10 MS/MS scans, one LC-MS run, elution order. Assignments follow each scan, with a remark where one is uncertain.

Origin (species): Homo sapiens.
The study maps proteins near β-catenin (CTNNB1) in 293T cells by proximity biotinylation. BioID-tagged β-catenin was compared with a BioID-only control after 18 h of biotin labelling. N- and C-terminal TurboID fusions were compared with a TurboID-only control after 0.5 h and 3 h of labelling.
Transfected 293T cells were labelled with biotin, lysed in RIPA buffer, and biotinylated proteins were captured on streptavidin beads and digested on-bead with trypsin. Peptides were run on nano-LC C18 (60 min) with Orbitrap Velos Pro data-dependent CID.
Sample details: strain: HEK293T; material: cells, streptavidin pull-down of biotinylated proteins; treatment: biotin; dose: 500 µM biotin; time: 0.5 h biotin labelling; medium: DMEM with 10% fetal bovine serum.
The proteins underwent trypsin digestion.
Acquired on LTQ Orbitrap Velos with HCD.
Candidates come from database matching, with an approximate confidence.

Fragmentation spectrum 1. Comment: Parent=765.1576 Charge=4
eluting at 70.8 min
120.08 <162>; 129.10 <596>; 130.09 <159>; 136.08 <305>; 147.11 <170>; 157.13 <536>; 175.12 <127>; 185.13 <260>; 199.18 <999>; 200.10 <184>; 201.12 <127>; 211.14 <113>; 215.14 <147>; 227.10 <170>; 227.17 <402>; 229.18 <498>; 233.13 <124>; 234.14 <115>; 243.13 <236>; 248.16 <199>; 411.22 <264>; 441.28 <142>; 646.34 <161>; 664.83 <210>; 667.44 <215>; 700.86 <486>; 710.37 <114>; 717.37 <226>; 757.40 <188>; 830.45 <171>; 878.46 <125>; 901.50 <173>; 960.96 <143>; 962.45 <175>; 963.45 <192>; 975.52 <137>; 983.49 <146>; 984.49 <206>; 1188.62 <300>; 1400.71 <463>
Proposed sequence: IIAQKIYGADDIELLPEAQHKAEVYTK isolated at M+1 [good, 90%]
Intensity explained: 70%; Residues whose order the peaks leave open: A3-I6, Y7-D11, E13-L14, P16-Q19, H20-K21, A22-V24
Peak annotations:
120.08 <162> [unknown]; 129.10 <596> [y1-H2O]; 130.09 <159> [y1-NH3]; 136.08 <305> [immonium Y]; 147.11 <170> [y1]; 157.13 <536> [internal IA-CO]; 175.12 <127> [unknown]; 185.13 <260> [internal IA]; 199.18 <999> [a2]; 200.10 <184> [internal AQ]; 201.12 <127> [unknown]; 211.14 <113> [internal LP]; 215.14 <147> [internal IE-CO]; 227.10 <170> [internal PE]; 227.17 <402> [b2]; 229.18 <498> [unknown]; 233.13 <124> [unknown]; 234.14 <115> [unknown]; 243.13 <236> [internal IE]; 248.16 <199> [y2]; 411.22 <264> [y3]; 441.28 <142> [internal IAQK]; 646.34 <161> [unknown]; 664.83 <210> [unknown]; 667.44 <215> [b6]; 700.86 <486> [y12(2+)]; 710.37 <114> [y6]; 717.37 <226> [unknown]; 757.40 <188> [y13(2+)]; 830.45 <171> [unknown]; 878.46 <125> [y15(2+)]; 901.50 <173> [unknown]; 960.96 <143> [unknown]; 962.45 <175> [unknown]; 963.45 <192> [unknown]; 975.52 <137> [y8]; 983.49 <146> [unknown]; 984.49 <206> [unknown]; 1188.62 <300> [b11]; 1400.71 <463> [y12]

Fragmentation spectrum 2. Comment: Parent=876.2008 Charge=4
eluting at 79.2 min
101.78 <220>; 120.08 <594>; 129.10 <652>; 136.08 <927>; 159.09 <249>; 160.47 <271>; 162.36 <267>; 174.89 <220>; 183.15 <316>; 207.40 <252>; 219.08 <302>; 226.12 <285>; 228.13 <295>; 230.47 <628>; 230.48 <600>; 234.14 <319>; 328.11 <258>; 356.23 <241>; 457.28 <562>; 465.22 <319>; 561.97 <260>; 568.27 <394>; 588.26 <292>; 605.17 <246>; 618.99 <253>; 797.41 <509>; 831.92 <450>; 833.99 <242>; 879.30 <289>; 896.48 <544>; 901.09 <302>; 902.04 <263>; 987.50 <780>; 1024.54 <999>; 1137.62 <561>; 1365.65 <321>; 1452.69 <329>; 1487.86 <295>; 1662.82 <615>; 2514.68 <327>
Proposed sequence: NKITPENVQIIFDDPLPISYSQPEKVNGESK isolated at M+2 [good, 90%]
Intensity explained: 60%; Residues whose order the peaks leave open: N1-I3, P5-N7, I11-L16, P17-I18, Y20-Q22, P23-E29, S30-K31
Peak annotations:
101.78 <220> [unknown]; 120.08 <594> [immonium F]; 129.10 <652> [y1-H2O]; 136.08 <927> [immonium Y]; 159.09 <249> [unknown]; 160.47 <271> [unknown]; 162.36 <267> [unknown]; 174.89 <220> [unknown]; 183.15 <316> [unknown]; 207.40 <252> [unknown]; 219.08 <302> [unknown]; 226.12 <285> [b2-NH3]; 228.13 <295> [internal VQ]; 230.47 <628> [unknown]; 230.48 <600> [unknown]; 234.14 <319> [y2]; 328.11 <258> [internal DDP]; 356.23 <241> [b3]; 457.28 <562> [b4]; 465.22 <319> [unknown]; 561.97 <260> [unknown]; 568.27 <394> [internal PENVQ]; 588.26 <292> [unknown]; 605.17 <246> [unknown]; 618.99 <253> [unknown]; 797.41 <509> [b7]; 831.92 <450> [y15(2+)]; 833.99 <242> [unknown]; 879.30 <289> [unknown]; 896.48 <544> [b8]; 901.09 <302> [unknown]; 902.04 <263> [unknown]; 987.50 <780> [y9]; 1024.54 <999> [b9]; 1137.62 <561> [b10]; 1365.65 <321> [y12]; 1452.69 <329> [y13]; 1487.86 <295> [unknown]; 1662.82 <615> [y15]; 2514.68 <327> [unknown]

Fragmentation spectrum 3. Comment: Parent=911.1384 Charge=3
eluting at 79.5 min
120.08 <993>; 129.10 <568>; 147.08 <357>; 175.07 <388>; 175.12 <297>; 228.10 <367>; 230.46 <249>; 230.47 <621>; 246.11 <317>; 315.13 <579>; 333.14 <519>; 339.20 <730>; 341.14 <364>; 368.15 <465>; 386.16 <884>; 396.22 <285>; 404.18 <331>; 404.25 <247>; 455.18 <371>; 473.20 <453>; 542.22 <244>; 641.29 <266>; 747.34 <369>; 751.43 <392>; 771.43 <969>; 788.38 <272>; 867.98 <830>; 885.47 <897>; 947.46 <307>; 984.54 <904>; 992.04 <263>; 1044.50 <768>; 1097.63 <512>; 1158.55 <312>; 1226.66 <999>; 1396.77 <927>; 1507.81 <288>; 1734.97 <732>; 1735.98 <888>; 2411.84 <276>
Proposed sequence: SSGTASSVAFTPLQGLEIVNPQAAEKK isolated at M+1 [good, 90%]
Intensity explained: 73%; Residues whose order the peaks leave open: G3-T4, S6-A9, F10-T11, P12-Q14, G15-L16, P21-A24, E25-K27
Peak annotations:
120.08 <993> [immonium F]; 129.10 <568> [y1-H2O]; 147.08 <357> [a2]; 175.07 <388> [b2]; 175.12 <297> [unknown]; 228.10 <367> [internal SGT-H2O]; 230.46 <249> [unknown]; 230.47 <621> [unknown]; 246.11 <317> [internal SGT]; 315.13 <579> [b4-H2O]; 333.14 <519> [b4]; 339.20 <730> [internal PLQ]; 341.14 <364> [unknown]; 368.15 <465> [unknown]; 386.16 <884> [b5-H2O]; 396.22 <285> [internal PLQG]; 404.18 <331> [b5]; 404.25 <247> [y3]; 455.18 <371> [unknown]; 473.20 <453> [b6-H2O]; 542.22 <244> [unknown]; 641.29 <266> [unknown]; 747.34 <369> [unknown]; 751.43 <392> [unknown]; 771.43 <969> [y7]; 788.38 <272> [unknown]; 867.98 <830> [y16(2+)]; 885.47 <897> [y8]; 947.46 <307> [unknown]; 984.54 <904> [y9]; 992.04 <263> [y18(2+)]; 1044.50 <768> [unknown]; 1097.63 <512> [y10]; 1158.55 <312> [unknown]; 1226.66 <999> [y11]; 1396.77 <927> [y13]; 1507.81 <288> [y14-NH3]; 1734.97 <732> [y16]; 1735.98 <888> [y16+i]; 2411.84 <276> [unknown]

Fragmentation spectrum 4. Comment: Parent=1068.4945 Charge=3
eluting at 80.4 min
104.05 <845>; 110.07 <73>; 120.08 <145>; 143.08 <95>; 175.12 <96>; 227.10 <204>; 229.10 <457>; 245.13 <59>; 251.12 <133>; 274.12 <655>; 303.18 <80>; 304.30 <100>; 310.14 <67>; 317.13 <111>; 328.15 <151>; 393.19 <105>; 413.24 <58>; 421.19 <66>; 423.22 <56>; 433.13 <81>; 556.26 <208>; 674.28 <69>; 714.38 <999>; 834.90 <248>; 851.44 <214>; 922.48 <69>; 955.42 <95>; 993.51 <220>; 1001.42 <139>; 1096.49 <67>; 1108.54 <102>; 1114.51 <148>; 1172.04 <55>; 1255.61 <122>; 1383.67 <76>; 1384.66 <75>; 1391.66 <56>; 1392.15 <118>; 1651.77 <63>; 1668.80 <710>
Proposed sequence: AAMFPETLDEGMQ(deam)IPSTQFDAAHPTNVQR [fair, 70%]; or AAMFPETLDEGMQIPSTQFDAAHPTNVQR isolated at M+1 [speculative, 15%]
Peak annotations under the best match:
104.05 <845> [immonium M]; 110.07 <73> [immonium H]; 120.08 <145> [immonium F]; 143.08 <95> [b2]; 175.12 <96> [y1]; 227.10 <204> [internal PE]; 229.10 <457> [unknown]; 245.13 <59> [internal FP]; 251.12 <133> [unknown]; 274.12 <655> [b3]; 303.18 <80> [y2]; 304.30 <100> [unknown]; 310.14 <67> [internal PET-H2O]; 317.13 <111> [unknown]; 328.15 <151> [internal PET]; 393.19 <105> [a4]; 413.24 <58> [unknown]; 421.19 <66> [b4]; 423.22 <56> [unknown]; 433.13 <81> [internal DEGM]; 556.26 <208> [internal PETLD]; 674.28 <69> [unknown]; 714.38 <999> [y6]; 834.90 <248> [y15(2+)]; 851.44 <214> [y7]; 922.48 <69> [y8]; 955.42 <95> [unknown]; 993.51 <220> [y9]; 1001.42 <139> [unknown]; 1096.49 <67> [unknown]; 1108.54 <102> [y10]; 1114.51 <148> [y20(2+)]; 1172.04 <55> [unknown]; 1255.61 <122> [y11]; 1383.67 <76> [y12]; 1384.66 <75> [y12+i]; 1391.66 <56> [unknown]; 1392.15 <118> [y25(2+)]; 1651.77 <63> [y15-NH3]; 1668.80 <710> [y15]

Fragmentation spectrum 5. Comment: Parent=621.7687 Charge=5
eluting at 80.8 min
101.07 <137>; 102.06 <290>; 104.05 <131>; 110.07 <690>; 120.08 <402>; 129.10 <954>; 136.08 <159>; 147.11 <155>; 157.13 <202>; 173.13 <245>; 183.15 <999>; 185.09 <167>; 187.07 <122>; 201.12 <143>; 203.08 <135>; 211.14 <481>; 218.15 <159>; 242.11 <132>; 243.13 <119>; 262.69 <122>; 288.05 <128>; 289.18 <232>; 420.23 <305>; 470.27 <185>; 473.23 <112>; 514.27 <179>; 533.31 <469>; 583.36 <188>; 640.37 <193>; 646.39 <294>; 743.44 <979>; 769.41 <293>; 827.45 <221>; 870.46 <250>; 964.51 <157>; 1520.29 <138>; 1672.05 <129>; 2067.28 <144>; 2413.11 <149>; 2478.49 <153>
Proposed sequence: GSAKELLQHPFLKLAKPLSSLTPLIMAAK isolated at M+2 [good, 90%]
Intensity explained: 70%; Residues whose order the peaks leave open: G1-E5, L6-Q8, P10-T22
Peak annotations:
101.07 <137> [immonium Q]; 102.06 <290> [immonium E]; 104.05 <131> [immonium M]; 110.07 <690> [immonium H]; 120.08 <402> [immonium F]; 129.10 <954> [y1-H2O]; 136.08 <159> [unknown]; 147.11 <155> [y1]; 157.13 <202> [unknown]; 173.13 <245> [unknown]; 183.15 <999> [internal PL-CO]; 185.09 <167> [unknown]; 187.07 <122> [unknown]; 201.12 <143> [y2-NH3]; 203.08 <135> [internal MA]; 211.14 <481> [internal PL]; 218.15 <159> [y2]; 242.11 <132> [unknown]; 243.13 <119> [internal EL]; 262.69 <122> [unknown]; 288.05 <128> [unknown]; 289.18 <232> [y3]; 420.23 <305> [y4]; 470.27 <185> [unknown]; 473.23 <112> [b5]; 514.27 <179> [unknown]; 533.31 <469> [y5]; 583.36 <188> [unknown]; 640.37 <193> [unknown]; 646.39 <294> [y6]; 743.44 <979> [y7]; 769.41 <293> [unknown]; 827.45 <221> [b8]; 870.46 <250> [unknown]; 964.51 <157> [b9]; 1520.29 <138> [unknown]; 1672.05 <129> [unknown]; 2067.28 <144> [unknown]; 2413.11 <149> [unknown]; 2478.49 <153> [unknown]

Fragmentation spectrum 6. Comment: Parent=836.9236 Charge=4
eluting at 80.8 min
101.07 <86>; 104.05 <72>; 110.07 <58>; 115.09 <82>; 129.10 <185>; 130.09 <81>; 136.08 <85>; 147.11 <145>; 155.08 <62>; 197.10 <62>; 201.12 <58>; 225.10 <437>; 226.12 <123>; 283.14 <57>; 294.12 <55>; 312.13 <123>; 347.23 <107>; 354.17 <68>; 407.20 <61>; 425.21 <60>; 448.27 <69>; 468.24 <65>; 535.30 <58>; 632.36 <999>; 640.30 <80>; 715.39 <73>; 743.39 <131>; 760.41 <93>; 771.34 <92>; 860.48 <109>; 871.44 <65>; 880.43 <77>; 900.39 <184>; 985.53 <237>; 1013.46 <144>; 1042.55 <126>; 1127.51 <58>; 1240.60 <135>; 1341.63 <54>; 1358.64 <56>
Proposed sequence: SHSITNMEIGGLKIYDILSDNGPQQPSTTVK isolated at M+1 [good, 85%]; or SHSITNMEIGGLKIYDILSDN(deam)GPQQPSTTVK [speculative, 10%]
Either deamidation, or the instrument picked a heavier isotope.
Intensity explained: 93%; Residues whose order the peaks leave open: S1-H2, T5-N6, K13-D16, S19-N21, P23-Q24, T29-V30
Peak annotations under the best match:
101.07 <86> [immonium Q]; 104.05 <72> [immonium M]; 110.07 <58> [immonium H]; 115.09 <82> [unknown]; 129.10 <185> [y1-H2O]; 130.09 <81> [y1-NH3]; 136.08 <85> [immonium Y]; 147.11 <145> [y1]; 155.08 <62> [internal GP]; 197.10 <62> [a2]; 201.12 <58> [internal SI]; 225.10 <437> [b2]; 226.12 <123> [internal PQ]; 283.14 <57> [internal GPQ]; 294.12 <55> [b3-H2O]; 312.13 <123> [b3]; 347.23 <107> [y3]; 354.17 <68> [internal PQQ]; 407.20 <61> [b4-H2O]; 425.21 <60> [b4]; 448.27 <69> [y4]; 468.24 <65> [unknown]; 535.30 <58> [y5]; 632.36 <999> [y6]; 640.30 <80> [b6]; 715.39 <73> [unknown]; 743.39 <131> [y7-NH3]; 760.41 <93> [y7]; 771.34 <92> [b7]; 860.48 <109> [unknown]; 871.44 <65> [y8-NH3]; 880.43 <77> [b16(2+)]; 900.39 <184> [b8]; 985.53 <237> [y9]; 1013.46 <144> [b9]; 1042.55 <126> [y10]; 1127.51 <58> [b11]; 1240.60 <135> [b12]; 1341.63 <54> [y13-NH3]; 1358.64 <56> [y13]

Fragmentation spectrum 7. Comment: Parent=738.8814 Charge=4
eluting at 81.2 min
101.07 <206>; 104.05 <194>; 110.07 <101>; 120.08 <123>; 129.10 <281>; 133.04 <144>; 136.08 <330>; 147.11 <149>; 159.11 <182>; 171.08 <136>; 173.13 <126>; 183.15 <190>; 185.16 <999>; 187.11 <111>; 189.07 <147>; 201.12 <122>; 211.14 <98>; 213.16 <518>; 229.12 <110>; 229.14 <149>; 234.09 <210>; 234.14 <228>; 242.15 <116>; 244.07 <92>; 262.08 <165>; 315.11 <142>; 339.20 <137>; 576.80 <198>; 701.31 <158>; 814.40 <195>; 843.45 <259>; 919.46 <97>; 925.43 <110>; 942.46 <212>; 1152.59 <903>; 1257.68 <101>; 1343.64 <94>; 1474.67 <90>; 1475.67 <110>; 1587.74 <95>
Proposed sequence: LVMGGPQQLYHLDAYIPLQINSHESK isolated at M+1 [good, 85%]
Intensity explained: 70%; Residues whose order the peaks leave open: L1-V2, M3-I16, P17-L18, N21-E24
Peak annotations:
101.07 <206> [immonium Q]; 104.05 <194> [immonium M]; 110.07 <101> [immonium H]; 120.08 <123> [unknown]; 129.10 <281> [y1-H2O]; 133.04 <144> [unknown]; 136.08 <330> [immonium Y]; 147.11 <149> [y1]; 159.11 <182> [unknown]; 171.08 <136> [unknown]; 173.13 <126> [unknown]; 183.15 <190> [internal IP-CO]; 185.16 <999> [a2]; 187.11 <111> [unknown]; 189.07 <147> [internal MG]; 201.12 <122> [internal LD-CO]; 211.14 <98> [internal IP]; 213.16 <518> [b2]; 229.12 <110> [internal LD]; 229.14 <149> [unknown]; 234.09 <210> [unknown]; 234.14 <228> [y2]; 242.15 <116> [internal QL]; 244.07 <92> [unknown]; 262.08 <165> [unknown]; 315.11 <142> [unknown]; 339.20 <137> [internal PLQ]; 576.80 <198> [y10(2+)]; 701.31 <158> [y6]; 814.40 <195> [y7]; 843.45 <259> [unknown]; 919.46 <97> [unknown]; 925.43 <110> [y8-NH3]; 942.46 <212> [y8]; 1152.59 <903> [y10]; 1257.68 <101> [unknown]; 1343.64 <94> [unknown]; 1474.67 <90> [unknown]; 1475.67 <110> [unknown]; 1587.74 <95> [unknown]

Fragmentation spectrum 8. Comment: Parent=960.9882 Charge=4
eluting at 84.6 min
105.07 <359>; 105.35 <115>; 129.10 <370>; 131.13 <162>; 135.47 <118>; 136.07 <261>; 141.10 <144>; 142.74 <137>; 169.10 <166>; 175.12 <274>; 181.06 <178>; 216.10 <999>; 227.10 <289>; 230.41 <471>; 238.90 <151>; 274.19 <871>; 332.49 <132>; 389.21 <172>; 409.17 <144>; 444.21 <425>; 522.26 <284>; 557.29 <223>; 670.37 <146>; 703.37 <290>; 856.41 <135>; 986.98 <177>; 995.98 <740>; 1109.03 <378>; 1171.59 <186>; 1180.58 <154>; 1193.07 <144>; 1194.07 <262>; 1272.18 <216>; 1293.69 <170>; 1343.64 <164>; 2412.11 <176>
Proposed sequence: SQLDILSLLKQESPAPEPPTQHSYTYNVSNLDVR isolated at M+1 [good, 85%]
Intensity explained: 62%; Residues whose order the peaks leave open: S1-Q2, L3-D4, S7-S13, P14-A15, P16-E17, P18-S23, T25-V28, S29-L31
Peak annotations:
105.07 <359> [unknown]; 105.35 <115> [unknown]; 129.10 <370> [unknown]; 131.13 <162> [unknown]; 135.47 <118> [unknown]; 136.07 <261> [immonium Y]; 141.10 <144> [internal PA-CO]; 142.74 <137> [unknown]; 169.10 <166> [internal PA]; 175.12 <274> [y1]; 181.06 <178> [unknown]; 216.10 <999> [b2]; 227.10 <289> [internal PE]; 230.41 <471> [unknown]; 238.90 <151> [unknown]; 274.19 <871> [y2]; 332.49 <132> [unknown]; 389.21 <172> [y3]; 409.17 <144> [unknown]; 444.21 <425> [b4]; 522.26 <284> [unknown]; 557.29 <223> [b5]; 670.37 <146> [b6]; 703.37 <290> [y6]; 856.41 <135> [unknown]; 986.98 <177> [y17-H2O(2+)]; 995.98 <740> [y17(2+)]; 1109.03 <378> [y19(2+)]; 1171.59 <186> [unknown]; 1180.58 <154> [y10]; 1193.07 <144> [y21(2+)]; 1194.07 <262> [unknown]; 1272.18 <216> [unknown]; 1293.69 <170> [unknown]; 1343.64 <164> [y11]; 2412.11 <176> [unknown]

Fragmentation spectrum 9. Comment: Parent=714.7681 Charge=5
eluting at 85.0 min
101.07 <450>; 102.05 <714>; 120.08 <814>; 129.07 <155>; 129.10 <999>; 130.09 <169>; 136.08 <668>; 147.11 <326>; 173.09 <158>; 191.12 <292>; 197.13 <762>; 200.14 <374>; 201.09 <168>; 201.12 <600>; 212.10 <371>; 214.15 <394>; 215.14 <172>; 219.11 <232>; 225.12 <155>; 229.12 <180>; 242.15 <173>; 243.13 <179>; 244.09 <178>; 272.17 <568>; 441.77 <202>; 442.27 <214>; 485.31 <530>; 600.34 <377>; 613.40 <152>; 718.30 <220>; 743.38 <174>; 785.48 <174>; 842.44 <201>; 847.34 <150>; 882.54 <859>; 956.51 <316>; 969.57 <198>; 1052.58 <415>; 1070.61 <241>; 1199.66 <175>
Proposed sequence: QLESYDEFIKKTEAELSQDLETSPTAKPQIK isolated at M+3 [good, 85%]
Intensity explained: 75%; Residues whose order the peaks leave open: Q1-L2, E3-L20, T25-A26, P28-I30
Peak annotations:
101.07 <450> [a1]; 102.05 <714> [immonium E]; 120.08 <814> [immonium F]; 129.07 <155> [unknown]; 129.10 <999> [y1-H2O]; 130.09 <169> [y1-NH3]; 136.08 <668> [immonium Y]; 147.11 <326> [y1]; 173.09 <158> [internal TA]; 191.12 <292> [unknown]; 197.13 <762> [unknown]; 200.14 <374> [internal AK]; 201.09 <168> [internal EA]; 201.12 <600> [internal LS]; 212.10 <371> [unknown]; 214.15 <394> [a2]; 215.14 <172> [internal LE-CO]; 219.11 <232> [unknown]; 225.12 <155> [b2-NH3]; 229.12 <180> [internal DL]; 242.15 <173> [b2]; 243.13 <179> [internal LE]; 244.09 <178> [internal QD]; 272.17 <568> [unknown]; 441.77 <202> [y8(2+)]; 442.27 <214> [y8(2+)+i]; 485.31 <530> [y4]; 600.34 <377> [y11(2+)]; 613.40 <152> [y5]; 718.30 <220> [b6-H2O]; 743.38 <174> [unknown]; 785.48 <174> [y7]; 842.44 <201> [unknown]; 847.34 <150> [b7-H2O]; 882.54 <859> [y8]; 956.51 <316> [unknown]; 969.57 <198> [y9]; 1052.58 <415> [unknown]; 1070.61 <241> [y10]; 1199.66 <175> [y11]

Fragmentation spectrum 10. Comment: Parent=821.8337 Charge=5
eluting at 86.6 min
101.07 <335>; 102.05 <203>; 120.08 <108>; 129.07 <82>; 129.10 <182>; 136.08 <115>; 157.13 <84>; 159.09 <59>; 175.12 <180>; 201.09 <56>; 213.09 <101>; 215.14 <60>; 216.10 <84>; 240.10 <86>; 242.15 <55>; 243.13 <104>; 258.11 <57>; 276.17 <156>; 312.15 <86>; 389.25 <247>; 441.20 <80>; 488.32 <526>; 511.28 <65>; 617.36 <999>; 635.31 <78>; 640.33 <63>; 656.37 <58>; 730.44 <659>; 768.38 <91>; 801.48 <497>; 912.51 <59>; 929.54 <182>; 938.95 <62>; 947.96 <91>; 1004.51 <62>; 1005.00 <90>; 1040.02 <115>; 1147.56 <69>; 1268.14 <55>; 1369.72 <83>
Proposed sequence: EAETLREQLSSANHSLQLASQIQKAPDVEQAIEVLTR isolated at M+2 [good, 85%]
Intensity explained: 82%; Residues whose order the peaks leave open: E1-A2, E3-Q17, L18-A19, S20-Q21, I22-Q23, K24-A25, P26-E29
Peak annotations:
101.07 <335> [immonium Q]; 102.05 <203> [a1]; 120.08 <108> [unknown]; 129.07 <82> [unknown]; 129.10 <182> [unknown]; 136.08 <115> [unknown]; 157.13 <84> [unknown]; 159.09 <59> [unknown]; 175.12 <180> [y1]; 201.09 <56> [b2]; 213.09 <101> [internal PD]; 215.14 <60> [internal TL]; 216.10 <84> [internal SQ]; 240.10 <86> [internal EQ-H2O]; 242.15 <55> [internal QL]; 243.13 <104> [internal IE]; 258.11 <57> [internal EQ]; 276.17 <156> [y2]; 312.15 <86> [internal PDV]; 389.25 <247> [y3]; 441.20 <80> [internal PDVE]; 488.32 <526> [y4]; 511.28 <65> [unknown]; 617.36 <999> [y5]; 635.31 <78> [unknown]; 640.33 <63> [unknown]; 656.37 <58> [unknown]; 730.44 <659> [y6]; 768.38 <91> [unknown]; 801.48 <497> [y7]; 912.51 <59> [y8-NH3]; 929.54 <182> [y8]; 938.95 <62> [b17-H2O(2+)]; 947.96 <91> [b17(2+)]; 1004.51 <62> [unknown]; 1005.00 <90> [unknown]; 1040.02 <115> [b19(2+)]; 1147.56 <69> [b21(2+)]; 1268.14 <55> [b23(2+)]; 1369.72 <83> [y12]